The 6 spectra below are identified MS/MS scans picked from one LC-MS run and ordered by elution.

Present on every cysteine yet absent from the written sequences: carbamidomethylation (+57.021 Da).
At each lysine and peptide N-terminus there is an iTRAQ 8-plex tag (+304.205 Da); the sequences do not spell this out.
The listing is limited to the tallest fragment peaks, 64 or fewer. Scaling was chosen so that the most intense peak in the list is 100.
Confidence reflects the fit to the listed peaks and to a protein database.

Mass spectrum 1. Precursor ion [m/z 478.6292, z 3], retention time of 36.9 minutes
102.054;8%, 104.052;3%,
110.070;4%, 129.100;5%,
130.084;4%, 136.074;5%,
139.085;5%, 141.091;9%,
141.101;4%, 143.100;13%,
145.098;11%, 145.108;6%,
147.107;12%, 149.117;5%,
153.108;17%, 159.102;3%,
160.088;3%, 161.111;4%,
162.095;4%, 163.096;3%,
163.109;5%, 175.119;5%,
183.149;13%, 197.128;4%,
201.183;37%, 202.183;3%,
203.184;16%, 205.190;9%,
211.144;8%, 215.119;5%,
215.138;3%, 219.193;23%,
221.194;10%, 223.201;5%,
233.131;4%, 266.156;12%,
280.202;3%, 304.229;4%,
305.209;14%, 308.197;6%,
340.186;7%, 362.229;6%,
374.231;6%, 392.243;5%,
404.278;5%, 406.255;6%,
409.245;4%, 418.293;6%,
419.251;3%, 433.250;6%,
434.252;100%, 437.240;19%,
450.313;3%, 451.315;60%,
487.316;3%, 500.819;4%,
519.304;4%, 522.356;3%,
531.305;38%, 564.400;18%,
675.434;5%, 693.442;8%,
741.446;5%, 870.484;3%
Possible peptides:
1. EPPLELK - 98%
Elemental formula: C52[13C]14H112N14[15N]2O18
Error: -6.5 ppm
From protein: Actin-related protein 2/3 complex subunit 2 (ARPC2, O15144)
Ion assignments:
102.054;8% = immonium E, 104.052;3% = ?,
110.070;4% = ?, 129.100;5% = ?,
130.084;4% = ?, 136.074;5% = ?,
139.085;5% = ?, 141.091;9% = ?,
141.101;4% = ?, 143.100;13% = ?,
145.098;11% = ?, 145.108;6% = ?,
147.107;12% = ?, 149.117;5% = ?,
153.108;17% = ?, 159.102;3% = ?,
160.088;3% = ?, 161.111;4% = ?,
162.095;4% = ?, 163.096;3% = ?,
163.109;5% = ?, 175.119;5% = ?,
183.149;13% = ?, 197.128;4% = ?,
201.183;37% = ?, 202.183;3% = ?,
203.184;16% = ?, 205.190;9% = ?,
211.144;8% = ?, 215.119;5% = ?,
215.138;3% = ?, 219.193;23% = ?,
221.194;10% = ?, 223.201;5% = ?,
233.131;4% = ?, 266.156;12% = ?,
280.202;3% = ?, 304.229;4% = ?,
305.209;14% = cleaved tag, 308.197;6% = int(PPL),
340.186;7% = int(PLE), 362.229;6% = ?,
374.231;6% = ?, 392.243;5% = ?,
404.278;5% = ?, 406.255;6% = a_1,
409.245;4% = ?, 418.293;6% = ?,
419.251;3% = ?, 433.250;6% = ?,
434.252;100% = b_1, 437.240;19% = int(PPLE),
450.313;3% = ?, 451.315;60% = y_1,
487.316;3% = ?, 500.819;4% = y_6(2+),
519.304;4% = ?, 522.356;3% = ?,
531.305;38% = b_2, 564.400;18% = y_2,
675.434;5% = y_3-18, 693.442;8% = y_3,
741.446;5% = b_4, 870.484;3% = b_5

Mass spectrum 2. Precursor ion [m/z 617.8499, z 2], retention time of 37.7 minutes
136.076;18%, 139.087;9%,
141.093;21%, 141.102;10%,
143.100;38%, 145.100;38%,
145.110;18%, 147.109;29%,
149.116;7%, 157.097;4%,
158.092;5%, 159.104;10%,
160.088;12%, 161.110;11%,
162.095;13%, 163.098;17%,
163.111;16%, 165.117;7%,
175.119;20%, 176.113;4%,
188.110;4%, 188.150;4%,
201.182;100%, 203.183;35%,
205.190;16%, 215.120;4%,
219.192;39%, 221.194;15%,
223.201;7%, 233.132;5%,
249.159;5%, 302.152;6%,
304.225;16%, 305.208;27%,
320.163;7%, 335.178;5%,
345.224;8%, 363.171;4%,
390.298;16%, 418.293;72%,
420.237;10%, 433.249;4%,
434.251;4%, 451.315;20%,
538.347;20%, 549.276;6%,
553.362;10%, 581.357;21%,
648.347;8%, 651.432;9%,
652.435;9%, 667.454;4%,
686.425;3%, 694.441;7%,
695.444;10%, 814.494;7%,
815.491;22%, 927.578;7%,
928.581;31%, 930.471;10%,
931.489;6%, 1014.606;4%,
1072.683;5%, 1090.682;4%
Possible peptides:
1. DEVIEAVR - 90%
Elemental formula: C46[13C]7H91N14[15N]O18
Error: -1.6 ppm
From protein: Collagen alpha-1(XIV) chain (COL14A1, Q05707)
Ion assignments:
136.076;18% = ?, 139.087;9% = ?,
141.093;21% = ?, 141.102;10% = ?,
143.100;38% = ?, 145.100;38% = ?,
145.110;18% = ?, 147.109;29% = ?,
149.116;7% = ?, 157.097;4% = ?,
158.092;5% = y_1-17, 159.104;10% = ?,
160.088;12% = ?, 161.110;11% = ?,
162.095;13% = ?, 163.098;17% = ?,
163.111;16% = ?, 165.117;7% = ?,
175.119;20% = y_1, 176.113;4% = ?,
188.110;4% = ?, 188.150;4% = ?,
201.182;100% = ?, 203.183;35% = ?,
205.190;16% = ?, 215.120;4% = ?,
219.192;39% = ?, 221.194;15% = ?,
223.201;7% = ?, 233.132;5% = ?,
249.159;5% = ?, 302.152;6% = ?,
304.225;16% = ?, 305.208;27% = ?,
320.163;7% = ?, 335.178;5% = ?,
345.224;8% = y_3, 363.171;4% = ?,
390.298;16% = ?, 418.293;72% = ?,
420.237;10% = b_1, 433.249;4% = ?,
434.251;4% = ?, 451.315;20% = ?,
538.347;20% = ?, 549.276;6% = b_2,
553.362;10% = ?, 581.357;21% = ?,
648.347;8% = b_3, 651.432;9% = ?,
652.435;9% = ?, 667.454;4% = ?,
686.425;3% = y_6, 694.441;7% = ?,
695.444;10% = ?, 814.494;7% = ?,
815.491;22% = ?, 927.578;7% = ?,
928.581;31% = ?, 930.471;10% = ?,
931.489;6% = ?, 1014.606;4% = ?,
1072.683;5% = ?, 1090.682;4% = ?

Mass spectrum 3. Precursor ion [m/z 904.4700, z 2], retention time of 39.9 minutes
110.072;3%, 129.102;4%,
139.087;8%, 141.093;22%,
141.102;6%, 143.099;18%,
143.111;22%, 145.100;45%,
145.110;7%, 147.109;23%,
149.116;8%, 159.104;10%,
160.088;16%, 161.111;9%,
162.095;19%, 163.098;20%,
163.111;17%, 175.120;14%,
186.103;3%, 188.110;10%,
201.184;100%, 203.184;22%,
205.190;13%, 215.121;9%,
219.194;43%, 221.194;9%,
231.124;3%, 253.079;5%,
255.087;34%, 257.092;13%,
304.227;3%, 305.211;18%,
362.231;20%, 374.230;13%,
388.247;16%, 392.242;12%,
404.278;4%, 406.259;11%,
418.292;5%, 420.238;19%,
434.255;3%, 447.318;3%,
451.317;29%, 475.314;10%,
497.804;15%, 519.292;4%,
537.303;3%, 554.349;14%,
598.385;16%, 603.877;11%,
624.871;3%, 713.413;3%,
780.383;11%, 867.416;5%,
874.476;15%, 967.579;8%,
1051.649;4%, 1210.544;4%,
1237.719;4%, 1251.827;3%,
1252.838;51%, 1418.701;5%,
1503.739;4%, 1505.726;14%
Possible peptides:
1. TMQDSVEDFK - 90%
Elemental formula: C64[13C]14H126N18[15N]2O26S
Error: -1.6 ppm
From protein: Keratin, type II cytoskeletal 4 (KRT4, P19013)
Ion assignments:
110.072;3% = ?, 129.102;4% = ?,
139.087;8% = ?, 141.093;22% = ?,
141.102;6% = ?, 143.099;18% = ?,
143.111;22% = ?, 145.100;45% = ?,
145.110;7% = ?, 147.109;23% = ?,
149.116;8% = ?, 159.104;10% = ?,
160.088;16% = ?, 161.111;9% = ?,
162.095;19% = ?, 163.098;20% = ?,
163.111;17% = ?, 175.120;14% = ?,
186.103;3% = ?, 188.110;10% = ?,
201.184;100% = ?, 203.184;22% = ?,
205.190;13% = ?, 215.121;9% = ?,
219.194;43% = ?, 221.194;9% = ?,
231.124;3% = ?, 253.079;5% = ?,
255.087;34% = ?, 257.092;13% = ?,
304.227;3% = ?, 305.211;18% = cleaved tag,
362.231;20% = ?, 374.230;13% = ?,
388.247;16% = ?, 392.242;12% = ?,
404.278;4% = ?, 406.259;11% = b_1,
418.292;5% = ?, 420.238;19% = ?,
434.255;3% = ?, 447.318;3% = ?,
451.317;29% = y_1, 475.314;10% = ?,
497.804;15% = ?, 519.292;4% = b_2-18,
537.303;3% = b_2, 554.349;14% = ?,
598.385;16% = y_2, 603.877;11% = ?,
624.871;3% = ?, 713.413;3% = y_3,
780.383;11% = b_4, 867.416;5% = b_5,
874.476;15% = ?, 967.579;8% = ?,
1051.649;4% = ?, 1210.544;4% = b_8,
1237.719;4% = ?, 1251.827;3% = ?,
1252.838;51% = ?, 1418.701;5% = ?,
1503.739;4% = ?, 1505.726;14% = ?

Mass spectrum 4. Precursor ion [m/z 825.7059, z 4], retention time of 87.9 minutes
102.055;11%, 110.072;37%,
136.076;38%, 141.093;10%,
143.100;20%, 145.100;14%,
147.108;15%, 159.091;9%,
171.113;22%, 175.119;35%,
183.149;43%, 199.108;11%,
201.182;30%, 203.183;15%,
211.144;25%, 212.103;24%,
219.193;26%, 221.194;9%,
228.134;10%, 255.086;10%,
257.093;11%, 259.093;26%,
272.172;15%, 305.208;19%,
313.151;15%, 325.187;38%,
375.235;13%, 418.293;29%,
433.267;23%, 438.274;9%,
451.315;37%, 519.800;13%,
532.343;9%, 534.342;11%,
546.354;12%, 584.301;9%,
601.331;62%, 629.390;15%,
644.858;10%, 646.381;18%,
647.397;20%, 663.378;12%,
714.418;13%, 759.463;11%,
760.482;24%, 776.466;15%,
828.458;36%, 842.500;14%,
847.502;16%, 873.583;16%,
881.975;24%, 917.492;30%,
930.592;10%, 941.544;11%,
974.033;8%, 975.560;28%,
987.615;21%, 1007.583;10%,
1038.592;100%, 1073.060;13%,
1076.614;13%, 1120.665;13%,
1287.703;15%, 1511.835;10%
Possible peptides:
1. LNNLTFLYLDHNALESVPLNLPESLR - 99%
Elemental formula: C143[13C]7H239N38[15N]O44
Error: +2.3 ppm
From protein: Mimecan (OGN, P20774)
Ion assignments:
102.055;11% = immonium E, 110.072;37% = immonium H,
136.076;38% = immonium Y, 141.093;10% = ?,
143.100;20% = ?, 145.100;14% = ?,
147.108;15% = ?, 159.091;9% = ?,
171.113;22% = ?, 175.119;35% = y_1,
183.149;43% = int(PL-28), 199.108;11% = ?,
201.182;30% = ?, 203.183;15% = ?,
211.144;25% = int(PL), 212.103;24% = ?,
219.193;26% = ?, 221.194;9% = ?,
228.134;10% = int(NL), 255.086;10% = ?,
257.093;11% = ?, 259.093;26% = ?,
272.172;15% = ?, 305.208;19% = ?,
313.151;15% = ?, 325.187;38% = int(PLN),
375.235;13% = y_3, 418.293;29% = b_1,
433.267;23% = ?, 438.274;9% = int(PLNL),
451.315;37% = ?, 519.800;13% = y_9(2+),
532.343;9% = b_2, 534.342;11% = ?,
546.354;12% = ?, 584.301;9% = y_5-17,
601.331;62% = y_5, 629.390;15% = ?,
644.858;10% = ?, 646.381;18% = b_3,
647.397;20% = ?, 663.378;12% = ?,
714.418;13% = y_6, 759.463;11% = b_4,
760.482;24% = ?, 776.466;15% = ?,
828.458;36% = y_7, 842.500;14% = b_5-18,
847.502;16% = ?, 873.583;16% = ?,
881.975;24% = b_12(2+), 917.492;30% = b_13(2+),
930.592;10% = ?, 941.544;11% = y_8,
974.033;8% = b_14(2+), 975.560;28% = ?,
987.615;21% = ?, 1007.583;10% = b_6,
1038.592;100% = y_9, 1073.060;13% = b_16-18(2+),
1076.614;13% = ?, 1120.665;13% = b_7,
1287.703;15% = ?, 1511.835;10% = b_10
Further peaks fit a co-eluting peptide: QLTLLGGPTPNTGAALEFVLR, charge 3, m/z 824.81; its peaks: y_4 at 534.342; b_2 at 546.354; y_5 at 663.378; b_4 at 760.482; y_6 at 776.466; y_7 at 847.502; b_6 at 930.592; y_9 at 975.560; b_7 at 987.615; y_10 at 1076.614; y_12 at 1287.703

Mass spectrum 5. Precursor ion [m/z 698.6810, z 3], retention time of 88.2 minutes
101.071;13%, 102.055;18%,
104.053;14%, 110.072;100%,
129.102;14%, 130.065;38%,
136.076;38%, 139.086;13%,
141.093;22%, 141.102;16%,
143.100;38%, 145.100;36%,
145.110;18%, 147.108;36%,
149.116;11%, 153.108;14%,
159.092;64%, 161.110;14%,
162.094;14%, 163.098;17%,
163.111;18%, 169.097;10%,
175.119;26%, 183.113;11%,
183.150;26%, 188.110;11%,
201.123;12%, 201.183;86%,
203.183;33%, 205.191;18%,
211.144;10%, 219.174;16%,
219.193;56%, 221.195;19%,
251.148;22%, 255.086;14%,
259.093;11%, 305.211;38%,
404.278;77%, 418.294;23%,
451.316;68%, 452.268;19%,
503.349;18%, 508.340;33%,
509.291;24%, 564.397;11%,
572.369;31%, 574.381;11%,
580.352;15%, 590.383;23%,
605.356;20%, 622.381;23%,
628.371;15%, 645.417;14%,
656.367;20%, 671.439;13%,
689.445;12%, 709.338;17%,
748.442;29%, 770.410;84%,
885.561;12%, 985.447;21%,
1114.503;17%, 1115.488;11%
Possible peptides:
1. FGFNPLEFENFSWR - 90%
Elemental formula: C94[13C]7H136N23[15N]O25
Error: -4.9 ppm
From protein: Laminin subunit alpha-5 (LAMA5, O15230)
Ion assignments:
101.071;13% = ?, 102.055;18% = immonium E,
104.053;14% = ?, 110.072;100% = ?,
129.102;14% = ?, 130.065;38% = ?,
136.076;38% = ?, 139.086;13% = ?,
141.093;22% = ?, 141.102;16% = ?,
143.100;38% = ?, 145.100;36% = ?,
145.110;18% = ?, 147.108;36% = ?,
149.116;11% = ?, 153.108;14% = ?,
159.092;64% = immonium W, 161.110;14% = ?,
162.094;14% = ?, 163.098;17% = ?,
163.111;18% = ?, 169.097;10% = ?,
175.119;26% = y_1, 183.113;11% = ?,
183.150;26% = ?, 188.110;11% = ?,
201.123;12% = ?, 201.183;86% = ?,
203.183;33% = ?, 205.191;18% = ?,
211.144;10% = ?, 219.174;16% = ?,
219.193;56% = ?, 221.195;19% = ?,
251.148;22% = ?, 255.086;14% = ?,
259.093;11% = ?, 305.211;38% = cleaved tag,
404.278;77% = ?, 418.294;23% = ?,
451.316;68% = ?, 452.268;19% = ?,
503.349;18% = ?, 508.340;33% = ?,
509.291;24% = ?, 564.397;11% = ?,
572.369;31% = ?, 574.381;11% = ?,
580.352;15% = ?, 590.383;23% = ?,
605.356;20% = ?, 622.381;23% = ?,
628.371;15% = a_3, 645.417;14% = ?,
656.367;20% = b_3, 671.439;13% = ?,
689.445;12% = ?, 709.338;17% = y_5,
748.442;29% = ?, 770.410;84% = b_4,
885.561;12% = ?, 985.447;21% = y_7,
1114.503;17% = ?, 1115.488;11% = ?

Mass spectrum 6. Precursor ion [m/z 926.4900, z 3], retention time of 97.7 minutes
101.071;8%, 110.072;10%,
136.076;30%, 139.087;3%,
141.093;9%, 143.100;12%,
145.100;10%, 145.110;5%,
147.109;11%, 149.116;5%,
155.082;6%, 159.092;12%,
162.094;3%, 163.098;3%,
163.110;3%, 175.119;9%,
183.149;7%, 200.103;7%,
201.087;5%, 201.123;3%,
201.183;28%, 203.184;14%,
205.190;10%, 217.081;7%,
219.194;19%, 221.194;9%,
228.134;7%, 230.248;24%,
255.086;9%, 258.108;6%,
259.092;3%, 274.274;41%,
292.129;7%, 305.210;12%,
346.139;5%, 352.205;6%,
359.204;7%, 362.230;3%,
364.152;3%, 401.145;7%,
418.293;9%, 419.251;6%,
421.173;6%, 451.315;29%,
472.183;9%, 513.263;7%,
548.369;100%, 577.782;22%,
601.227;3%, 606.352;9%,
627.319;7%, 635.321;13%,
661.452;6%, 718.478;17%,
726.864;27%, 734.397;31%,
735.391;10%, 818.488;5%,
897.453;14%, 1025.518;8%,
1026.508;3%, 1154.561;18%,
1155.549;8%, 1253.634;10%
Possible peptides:
1. NSEVYQEVQAMFDTLGIPK - 99%
Elemental formula: C110[13C]14H197N29[15N]2O38S
Error: -3.1 ppm
From protein: Protein FAM98B (FAM98B, Q52LJ0)
Ion assignments:
101.071;8% = immonium Q, 110.072;10% = ?,
136.076;30% = immonium Y, 139.087;3% = ?,
141.093;9% = ?, 143.100;12% = ?,
145.100;10% = ?, 145.110;5% = ?,
147.109;11% = ?, 149.116;5% = ?,
155.082;6% = ?, 159.092;12% = ?,
162.094;3% = ?, 163.098;3% = ?,
163.110;3% = ?, 175.119;9% = ?,
183.149;7% = ?, 200.103;7% = ?,
201.087;5% = ?, 201.123;3% = ?,
201.183;28% = ?, 203.184;14% = ?,
205.190;10% = ?, 217.081;7% = ?,
219.194;19% = ?, 221.194;9% = ?,
228.134;7% = ?, 230.248;24% = ?,
255.086;9% = ?, 258.108;6% = ?,
259.092;3% = ?, 274.274;41% = ?,
292.129;7% = ?, 305.210;12% = cleaved tag,
346.139;5% = int(FDT-18), 352.205;6% = ?,
359.204;7% = ?, 362.230;3% = ?,
364.152;3% = int(FDT), 401.145;7% = ?,
418.293;9% = ?, 419.251;6% = b_1,
421.173;6% = int(YQE), 451.315;29% = y_1,
472.183;9% = ?, 513.263;7% = ?,
548.369;100% = y_2, 577.782;22% = ?,
601.227;3% = ?, 606.352;9% = ?,
627.319;7% = ?, 635.321;13% = b_3,
661.452;6% = y_3, 718.478;17% = y_4,
726.864;27% = ?, 734.397;31% = b_4,
735.391;10% = ?, 818.488;5% = ?,
897.453;14% = b_5, 1025.518;8% = b_6,
1026.508;3% = ?, 1154.561;18% = b_7,
1155.549;8% = ?, 1253.634;10% = b_8

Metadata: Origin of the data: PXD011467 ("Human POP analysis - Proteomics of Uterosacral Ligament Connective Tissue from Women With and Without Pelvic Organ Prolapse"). Source organism: Homo sapiens. Sample conditions: material: uterosacral ligament connective tissue. Digestion was done with trypsin. The instrument used was Q Exactive.